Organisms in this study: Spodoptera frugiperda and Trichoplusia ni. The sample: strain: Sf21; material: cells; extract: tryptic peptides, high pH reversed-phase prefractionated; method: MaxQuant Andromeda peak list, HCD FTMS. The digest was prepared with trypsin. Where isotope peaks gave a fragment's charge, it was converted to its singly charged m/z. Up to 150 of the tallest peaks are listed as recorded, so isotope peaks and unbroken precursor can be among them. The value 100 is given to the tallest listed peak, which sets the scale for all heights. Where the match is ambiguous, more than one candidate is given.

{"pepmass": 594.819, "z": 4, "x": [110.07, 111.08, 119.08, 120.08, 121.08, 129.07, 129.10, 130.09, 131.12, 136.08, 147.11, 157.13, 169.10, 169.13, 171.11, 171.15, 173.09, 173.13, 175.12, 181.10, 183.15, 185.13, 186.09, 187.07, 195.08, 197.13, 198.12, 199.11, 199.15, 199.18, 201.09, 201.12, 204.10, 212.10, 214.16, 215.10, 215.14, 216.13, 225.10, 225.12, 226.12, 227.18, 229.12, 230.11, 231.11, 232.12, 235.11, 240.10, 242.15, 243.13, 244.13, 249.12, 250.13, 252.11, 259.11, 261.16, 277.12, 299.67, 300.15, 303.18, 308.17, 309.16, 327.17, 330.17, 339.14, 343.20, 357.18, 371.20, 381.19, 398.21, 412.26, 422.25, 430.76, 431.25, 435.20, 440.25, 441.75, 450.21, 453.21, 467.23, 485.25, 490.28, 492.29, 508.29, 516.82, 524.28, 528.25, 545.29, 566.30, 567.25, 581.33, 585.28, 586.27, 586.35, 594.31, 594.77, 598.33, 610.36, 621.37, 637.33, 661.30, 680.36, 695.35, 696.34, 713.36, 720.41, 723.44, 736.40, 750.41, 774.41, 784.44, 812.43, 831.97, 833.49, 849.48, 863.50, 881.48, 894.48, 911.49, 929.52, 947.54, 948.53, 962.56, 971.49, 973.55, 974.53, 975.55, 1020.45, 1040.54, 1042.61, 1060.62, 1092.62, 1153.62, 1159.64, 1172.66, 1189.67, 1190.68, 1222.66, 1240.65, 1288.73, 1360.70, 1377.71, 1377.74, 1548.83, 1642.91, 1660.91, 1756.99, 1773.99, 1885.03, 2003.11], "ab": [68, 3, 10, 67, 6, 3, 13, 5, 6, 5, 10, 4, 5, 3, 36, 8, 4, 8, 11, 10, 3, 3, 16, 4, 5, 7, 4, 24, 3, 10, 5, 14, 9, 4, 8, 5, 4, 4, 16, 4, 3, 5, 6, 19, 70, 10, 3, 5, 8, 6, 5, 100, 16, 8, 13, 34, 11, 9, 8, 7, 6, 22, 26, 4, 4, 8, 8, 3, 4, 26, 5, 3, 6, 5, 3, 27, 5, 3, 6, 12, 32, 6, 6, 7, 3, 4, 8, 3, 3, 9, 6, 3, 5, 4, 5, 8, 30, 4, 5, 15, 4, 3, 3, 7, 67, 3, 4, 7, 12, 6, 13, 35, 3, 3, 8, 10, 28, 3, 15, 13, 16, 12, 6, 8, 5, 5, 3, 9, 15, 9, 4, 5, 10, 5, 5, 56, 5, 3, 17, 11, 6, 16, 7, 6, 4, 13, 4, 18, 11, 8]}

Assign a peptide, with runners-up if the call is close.
EFPTQLLGLHSLEVVDLSHNK [99%]

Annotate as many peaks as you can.
- 110.07: imm(H)
- 111.08: imm(H) isotope
- 120.08: imm(F)
- 121.08: imm(F) isotope
- 129.10: y1-H2O
- 130.09: y1-NH3
- 147.11: y1
- 171.11: int(LG)
- 171.15: int(VV-CO)
- 173.13: int(SL-CO)
- 181.10: int(PT-H2O)
- 199.11: int(PT)
- 199.15: int(VV)
- 199.18: int(LL-CO)
- 201.12: int(SL)
- 212.10: int(TQ-H2O)
- 214.16: int(QL-CO)
- 215.10: int(VD)
- 225.10: int(HS)
- 227.18: int(LL)
- 229.12: int(EV)
- 230.11: int(TQ)
- 242.15: int(QL)
- 243.13: y4++
- 249.12: a2
- 250.13: a2 isotope
- 252.11: int(HN)
- 259.11: b2-H2O
- 261.16: y2
- 277.12: b2
- 299.67: y5++
- 308.17: int(GLH)
- 309.16: int(PTQ-H2O)
- 327.17: int(PTQ)
- 330.17: int(SLE)
- 343.20: int(TQL)
- 357.18: y6++
- 381.19: y3-NH3
- 398.21: y3
- 412.26: int(QLLG)
- 440.25: int(PTQL)
- 453.21: int(DLSH)
- 467.23: int(HSLE)
- 485.25: y4
- 598.33: y5
- 610.36: int(PTQLLG)
- 695.35: y6-H2O
- 696.34: y6-NH3
- 713.36: y6
- 774.41: y14++
- 812.43: y7
- 894.48: y8-NH3
- 911.49: y8
- 1040.54: y9
- 1153.62: y10
- 1240.65: y11
- 1377.71: y12
- 1660.91: y15
- 1773.99: y16
- 1885.03: y17-NH3
- 2003.11: y18

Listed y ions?
y1, y2, y3, y4, y5, y6, y7, y8, y9, y10, y11, y12, y14, y15, y16 and y18.

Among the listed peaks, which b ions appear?
b2.

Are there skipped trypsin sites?
None present.

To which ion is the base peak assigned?
The ion a2 accounts for m/z 249.12: the first 2 residues (EF), charge 1+, minus CO.